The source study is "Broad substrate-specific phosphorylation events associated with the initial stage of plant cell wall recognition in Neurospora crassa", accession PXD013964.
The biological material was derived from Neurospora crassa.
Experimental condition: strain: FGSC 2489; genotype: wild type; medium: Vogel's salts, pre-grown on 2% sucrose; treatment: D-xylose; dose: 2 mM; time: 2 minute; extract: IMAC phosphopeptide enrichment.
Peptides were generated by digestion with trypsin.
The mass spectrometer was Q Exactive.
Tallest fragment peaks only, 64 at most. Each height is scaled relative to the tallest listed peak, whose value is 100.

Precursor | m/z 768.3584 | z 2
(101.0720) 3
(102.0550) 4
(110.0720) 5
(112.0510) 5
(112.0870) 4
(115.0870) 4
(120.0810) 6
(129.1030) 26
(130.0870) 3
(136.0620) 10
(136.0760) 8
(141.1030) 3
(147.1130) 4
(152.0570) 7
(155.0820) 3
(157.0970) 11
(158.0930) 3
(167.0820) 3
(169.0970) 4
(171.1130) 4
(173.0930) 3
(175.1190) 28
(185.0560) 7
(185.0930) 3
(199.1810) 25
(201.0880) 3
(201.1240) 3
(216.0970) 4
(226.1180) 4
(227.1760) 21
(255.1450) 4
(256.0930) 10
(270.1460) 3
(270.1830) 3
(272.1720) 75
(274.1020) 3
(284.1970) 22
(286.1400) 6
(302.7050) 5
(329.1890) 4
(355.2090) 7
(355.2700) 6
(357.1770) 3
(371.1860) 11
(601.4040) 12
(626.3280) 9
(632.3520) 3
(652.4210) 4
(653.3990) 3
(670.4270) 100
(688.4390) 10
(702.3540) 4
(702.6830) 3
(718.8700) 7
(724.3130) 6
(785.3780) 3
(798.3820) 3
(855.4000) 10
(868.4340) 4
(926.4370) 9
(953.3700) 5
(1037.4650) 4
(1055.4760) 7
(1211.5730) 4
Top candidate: LLGVEAGGDGVDT[+79.9663]PR (prob. 0.99)
Mods: phosphorylation on T13; Chemical formula: C61H103N18O26P; Monoisotopic mass: 1534.7029 Da; Bond coverage: 5 of 14; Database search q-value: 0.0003; Protein match: Tryptophan synthase (trp-3, P13228); Organism: Neurospora crassa
Explained peaks: 175.1190 y1; 272.1720 y2; 953.3700 y9; 227.1760 b2; 284.1970 b3; 158.0930 y1-NH3; 255.1450 y2-NH3; 355.2090 y3-H3PO4; 626.3280 y6-H3PO4; 798.3820 y8-H3PO4; 855.4000 y9-H3PO4; 926.4370 y10-H3PO4; 1055.4760 y11-H3PO4; 1211.5730 y13-H3PO4; 199.1810 a2; 129.1030 int. GV-CO; 157.0970 int. GV; 171.1130 int. LG; 173.0930 int. EA-CO; 201.0880 int. EA; 270.1830 int. LGV; 286.1400 int. GVE; 357.1770 int. GVEA; 102.0550 imm(E); 112.0870 imm(R-NH3)